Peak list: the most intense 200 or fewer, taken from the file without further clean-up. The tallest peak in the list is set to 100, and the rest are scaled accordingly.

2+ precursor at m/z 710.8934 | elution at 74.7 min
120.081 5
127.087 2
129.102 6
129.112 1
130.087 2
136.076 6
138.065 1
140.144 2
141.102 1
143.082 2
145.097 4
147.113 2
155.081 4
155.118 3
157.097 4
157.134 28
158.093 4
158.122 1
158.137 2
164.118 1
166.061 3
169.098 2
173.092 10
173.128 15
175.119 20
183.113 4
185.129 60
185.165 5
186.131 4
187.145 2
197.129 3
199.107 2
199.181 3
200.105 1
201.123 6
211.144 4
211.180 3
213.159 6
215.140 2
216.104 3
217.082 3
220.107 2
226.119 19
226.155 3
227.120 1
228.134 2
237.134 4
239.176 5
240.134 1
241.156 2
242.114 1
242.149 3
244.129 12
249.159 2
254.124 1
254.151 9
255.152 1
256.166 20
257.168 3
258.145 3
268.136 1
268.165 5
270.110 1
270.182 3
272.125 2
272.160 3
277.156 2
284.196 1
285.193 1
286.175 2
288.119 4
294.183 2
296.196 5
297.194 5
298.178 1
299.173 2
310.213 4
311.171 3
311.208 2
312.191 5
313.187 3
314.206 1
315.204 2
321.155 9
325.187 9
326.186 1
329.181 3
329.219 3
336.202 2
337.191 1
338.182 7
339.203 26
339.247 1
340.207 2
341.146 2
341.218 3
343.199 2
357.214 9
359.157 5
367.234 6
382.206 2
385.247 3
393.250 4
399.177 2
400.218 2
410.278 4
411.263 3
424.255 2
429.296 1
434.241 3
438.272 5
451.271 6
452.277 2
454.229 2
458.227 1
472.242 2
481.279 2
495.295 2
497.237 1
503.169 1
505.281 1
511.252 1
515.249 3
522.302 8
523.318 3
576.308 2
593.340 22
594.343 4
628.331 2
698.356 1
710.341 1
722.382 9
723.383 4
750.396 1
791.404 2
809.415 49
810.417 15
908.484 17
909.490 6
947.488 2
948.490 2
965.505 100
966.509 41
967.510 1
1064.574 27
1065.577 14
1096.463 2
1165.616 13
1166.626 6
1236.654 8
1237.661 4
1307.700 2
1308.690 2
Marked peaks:
ion	m/z
y1 +R	175.12
y2 +Y	338.18
y3 +L	451.27
y4 +A	522.30
y5 +A	593.34
y6 +E	722.38
y7 +S	809.42
y8 +V	908.48
y9 +G	965.51
y10 +V	1064.57
y11 +T	1165.62
y12 +A	1236.65
y13 +A	1307.70
b2 +LA	185.13
b3 +A	256.17
b4 +T	357.21
y1-NH3	158.09
y2-NH3	321.16
y3-NH3	434.24
y4-NH3	505.28
y7-H2O	791.40
y9-H2O	947.49
b4-H2O	339.20
b5-H2O	438.27
b6-H2O	495.30
a2	157.13
a4	329.22
internal VG-CO	129.10
internal AA	143.08
internal AT-CO	145.10
internal AT-H2O	155.08
internal VG	157.10
internal AT	173.09
internal TV-CO	173.13
internal TV-H2O	183.11
internal TV	201.12
internal SE	217.08
internal AAT-H2O	226.12
internal TVG-H2O	240.13
internal AAT	244.13
internal LY-CO	249.16
internal ATV-H2O	254.15
internal TVG	258.15
internal SEA-H2O	270.11
internal EAA	272.13
internal ATV	272.16
internal LY	277.16
internal SEA	288.12
internal ATVG	329.18
internal AATV	343.20
internal SEAA	359.16
immonium R	129.11
immonium Y	136.08
a2 isotope	158.14
b2 isotope	186.13
internal AAT-H2O isotope	227.12
internal ATV-H2O isotope	255.15
b3 isotope	257.17
b4-H2O isotope	340.21
y3 isotope	452.28
y5 isotope	594.34
y6 isotope	723.38
y7 isotope	810.42
y8 isotope	909.49
y9-H2O isotope	948.49
y9 isotope	966.51
y9 2nd isotope	967.51
y10 isotope	1065.58
y11 isotope	1166.63
y12 isotope	1237.66
Hits: {"LAATVGVSEAALYR": "very high, 99%"}
Modified residues: none
Elemental formula: C63H105N17O20
Monoisotopic mass: 1419.7722 Da
Precursor mass error: +0.0 ppm
Intensity explained: 78%
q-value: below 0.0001
Source protein: Nucleoid occlusion factor SlmA (slmA, B4F0W5)
Residues: 40-53
Precursor neutral mass: 1419.772 Da
Residues whose order the peaks leave open: none

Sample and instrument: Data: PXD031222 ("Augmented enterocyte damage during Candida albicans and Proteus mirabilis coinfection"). The study covers Candida albicans and Proteus mirabilis HI4320. Sample details: strain: HI4320; medium: KBM cell culture medium; treatment: none (unconditioned medium); time: 5 h. The sample was digested using trypsin. Measurements were performed with Q Exactive HF as the instrument.